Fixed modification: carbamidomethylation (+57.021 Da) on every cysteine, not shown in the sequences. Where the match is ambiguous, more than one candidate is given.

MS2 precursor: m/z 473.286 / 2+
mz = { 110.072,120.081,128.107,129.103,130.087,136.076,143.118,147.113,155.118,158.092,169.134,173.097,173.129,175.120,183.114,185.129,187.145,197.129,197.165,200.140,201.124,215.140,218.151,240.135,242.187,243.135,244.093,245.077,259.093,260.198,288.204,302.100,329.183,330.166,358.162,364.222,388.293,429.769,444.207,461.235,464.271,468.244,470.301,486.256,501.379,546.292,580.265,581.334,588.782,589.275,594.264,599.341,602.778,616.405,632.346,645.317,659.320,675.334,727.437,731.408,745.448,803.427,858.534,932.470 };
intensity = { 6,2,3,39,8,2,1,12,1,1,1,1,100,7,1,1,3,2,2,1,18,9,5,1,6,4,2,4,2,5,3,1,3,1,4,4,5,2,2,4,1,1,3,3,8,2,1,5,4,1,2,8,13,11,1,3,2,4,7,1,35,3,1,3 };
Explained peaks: y1 (147.113), y2 (260.198), y3 (388.293), y4 (501.379), y5 (616.405), y6 (745.448), y7 (858.534), y7^2+ (429.769), b2 (201.124), b3 (330.166), y1-H2O (129.103), y1-NH3 (130.087), y2-H2O (242.187), y6-H2O (727.437), y6-H2O^2+ (364.222), b2-H2O (183.114), a2 (173.129), int LE-CO (215.140), int LE (243.135), int ED (245.077), int LED (358.162), int DLKL (470.301), int EDLK (486.256)
Peptide candidates:
* SLEDLKLK - confident, 99%
Elemental formula: C42H76N10O14 | Explained intensity: 72% | Bond coverage: 7 of 7 | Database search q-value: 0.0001

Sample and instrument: Sampled organism(s): Homo sapiens. Conditions of this sample: material: integrin adhesion complexes from keratinocytes; time: 72 h culture; extract: DTBP-crosslinked integrin adhesion complex isolation, in-gel trypsin digestion. Cleaved with trypsin. MS used: Q Exactive HF.